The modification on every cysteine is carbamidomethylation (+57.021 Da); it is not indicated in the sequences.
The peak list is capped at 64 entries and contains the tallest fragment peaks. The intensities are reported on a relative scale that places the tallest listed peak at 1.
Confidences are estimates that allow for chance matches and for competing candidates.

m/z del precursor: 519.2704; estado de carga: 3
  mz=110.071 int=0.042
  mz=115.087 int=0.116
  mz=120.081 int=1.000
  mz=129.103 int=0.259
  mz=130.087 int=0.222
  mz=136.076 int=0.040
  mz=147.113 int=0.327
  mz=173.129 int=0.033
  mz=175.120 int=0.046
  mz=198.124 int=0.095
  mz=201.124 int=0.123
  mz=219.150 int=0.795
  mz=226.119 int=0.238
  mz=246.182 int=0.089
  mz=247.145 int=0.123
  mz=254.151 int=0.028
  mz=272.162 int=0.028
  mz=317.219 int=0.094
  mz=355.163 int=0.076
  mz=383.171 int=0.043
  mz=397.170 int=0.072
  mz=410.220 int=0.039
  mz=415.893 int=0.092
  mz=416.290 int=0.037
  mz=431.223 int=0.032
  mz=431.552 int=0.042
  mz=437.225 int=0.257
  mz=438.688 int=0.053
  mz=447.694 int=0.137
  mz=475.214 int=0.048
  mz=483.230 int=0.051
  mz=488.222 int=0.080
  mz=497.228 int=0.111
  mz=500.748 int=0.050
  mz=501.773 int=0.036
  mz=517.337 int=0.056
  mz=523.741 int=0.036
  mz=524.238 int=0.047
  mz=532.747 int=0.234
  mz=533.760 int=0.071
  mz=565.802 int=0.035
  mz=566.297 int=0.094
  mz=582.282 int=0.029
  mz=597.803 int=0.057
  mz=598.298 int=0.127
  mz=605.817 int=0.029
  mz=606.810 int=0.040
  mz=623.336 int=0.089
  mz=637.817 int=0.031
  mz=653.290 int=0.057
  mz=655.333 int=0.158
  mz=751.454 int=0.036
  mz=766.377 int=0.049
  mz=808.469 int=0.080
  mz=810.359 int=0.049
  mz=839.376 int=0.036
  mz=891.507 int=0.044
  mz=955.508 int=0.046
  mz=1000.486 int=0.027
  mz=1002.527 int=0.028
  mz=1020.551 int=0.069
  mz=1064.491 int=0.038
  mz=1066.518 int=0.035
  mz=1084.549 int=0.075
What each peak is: [(110.071, "imm(H)"), (120.081, "imm(F)"), (129.103, "y1-H2O+"), (130.087, "y1-NH3+"), (147.113, "y1+"), (173.129, "internal TV-CO"), (198.124, "internal PQ-CO"), (201.124, "internal TV"), (219.150, "a2+"), (226.119, "internal PQ"), (246.182, "y2+"), (247.145, "b2+"), (254.151, "internal TVA-H2O"), (272.162, "internal TVA"), (317.219, "y3+"), (355.163, "internal PQE"), (416.290, "y4+"), (437.225, "y12+++"), (517.337, "y5+"), (597.803, "y11-H2O++"), (598.298, "y11-NH3++"), (606.810, "y11++"), (623.336, "y12-CH4SO++"), (655.333, "y12++"), (751.454, "y7+"), (808.469, "y8+"), (891.507, "y9-CH4SO+"), (955.508, "y9+"), (1020.551, "y10-CH4SO+"), (1084.549, "y10+")]
Proposed peptide: FVPQEM(+15.99)GPHTVAVK (99%)
Modified residues: oxidation on M6 | Calculated monoisotopic mass: 1554.7864 Da | Precursor error: +1.9 ppm | Share of listed intensity explained: 70% | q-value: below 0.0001 | Protein's organism: Homo sapiens | Neutral mass: 1554.789 Da

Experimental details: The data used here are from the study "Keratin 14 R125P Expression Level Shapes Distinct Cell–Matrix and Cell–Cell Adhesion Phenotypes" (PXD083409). organism=Homo sapiens. The peptides result from digestion with trypsin. For these measurements the instrument was Q Exactive HF.